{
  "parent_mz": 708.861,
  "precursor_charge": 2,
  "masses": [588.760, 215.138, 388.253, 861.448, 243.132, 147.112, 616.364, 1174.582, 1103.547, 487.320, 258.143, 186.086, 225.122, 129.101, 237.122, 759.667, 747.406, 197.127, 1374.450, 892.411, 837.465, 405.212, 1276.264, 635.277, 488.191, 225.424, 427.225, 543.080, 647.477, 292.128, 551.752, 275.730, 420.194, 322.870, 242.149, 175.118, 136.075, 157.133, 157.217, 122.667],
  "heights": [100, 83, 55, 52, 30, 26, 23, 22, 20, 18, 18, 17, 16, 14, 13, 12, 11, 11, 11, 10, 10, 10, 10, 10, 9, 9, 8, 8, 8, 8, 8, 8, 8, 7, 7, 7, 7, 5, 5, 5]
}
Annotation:
- 147.11: y_1 +K
- 388.25: y_3 +LQ
- 487.32: y_4 +V
- 616.36: y_5 +E
- 747.41: y_6 +M
- 861.45: y_7 +N
- 1103.55: y_9 +NQ
- 1174.58: y_10 +A
- 243.13: b_2 +EL
- 129.10: y_1-H2O
- 258.14: y_2-NH3
- 225.12: b_2-H2O
- 215.14: a_2
- 186.09: internal-AN
- 242.15: internal-LQ
- 427.23: internal-LANQ
- 488.19: internal-NQNM
Rank 1: ELANQNMEVLQK (0.99)
Modified residues: none
Chemical formula: C59H101N17O21S
Monoisotopic mass: 1415.7079 Da
Intensity explained: 60%
Bond coverage: 8 of 11
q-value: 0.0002
Neutral mass: 1415.707 Da
Stretches of unproven order: E1-L2, N4-Q5, L10-Q11

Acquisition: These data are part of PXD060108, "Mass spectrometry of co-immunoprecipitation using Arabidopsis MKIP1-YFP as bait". The sample derives from Arabidopsis thaliana. The sample: strain: Col-0; extract: anti-YFP co-immunoprecipitate. Proteolysis: trypsin. The spectra were recorded on Q Exactive. Fragment m/z values are singly charged equivalents where a charge could be assigned, and as recorded otherwise.